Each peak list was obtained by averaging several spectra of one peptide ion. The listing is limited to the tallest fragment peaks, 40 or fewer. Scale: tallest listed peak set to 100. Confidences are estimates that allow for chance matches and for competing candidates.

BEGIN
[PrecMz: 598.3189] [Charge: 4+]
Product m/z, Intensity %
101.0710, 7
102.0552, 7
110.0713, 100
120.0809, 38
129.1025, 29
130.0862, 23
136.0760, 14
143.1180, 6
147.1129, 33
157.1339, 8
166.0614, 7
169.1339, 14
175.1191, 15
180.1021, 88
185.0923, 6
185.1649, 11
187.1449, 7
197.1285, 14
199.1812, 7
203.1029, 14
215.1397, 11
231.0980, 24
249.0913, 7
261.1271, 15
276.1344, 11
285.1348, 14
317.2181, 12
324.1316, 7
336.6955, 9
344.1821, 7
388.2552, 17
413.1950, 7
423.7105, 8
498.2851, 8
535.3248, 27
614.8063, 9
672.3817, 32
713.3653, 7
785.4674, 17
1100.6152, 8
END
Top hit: LM[+15.9949]TEILHDHAIDTVIHFAGLK
Confidence: very likely
Calculated monoisotopic mass: 2389.2464 Da
Matched intensity: 67%
Bonds covered: 8 of 20
Fragment assignments: Imm-E = 102.06, Imm-H = 110.07, Imm-F = 120.08, y1-H2O = 129.10, y1-NH3 = 130.09, y1 = 147.11, b2-CH4SO = 197.13, internal TE-CO = 203.10, internal TE = 231.10, internal M[+15.9949]T = 249.09, b2 = 261.13, internal FAG = 276.13, internal HF = 285.13, y3 = 317.22, internal DHA = 324.13, y6++ = 336.70, internal TEI = 344.18, y4 = 388.26, internal HFAG = 413.20, y5 = 535.32, y6 = 672.38, y7 = 785.47, y10 = 1100.62

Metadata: organism=Escherichia coli. Note that fragmentation was by HCD.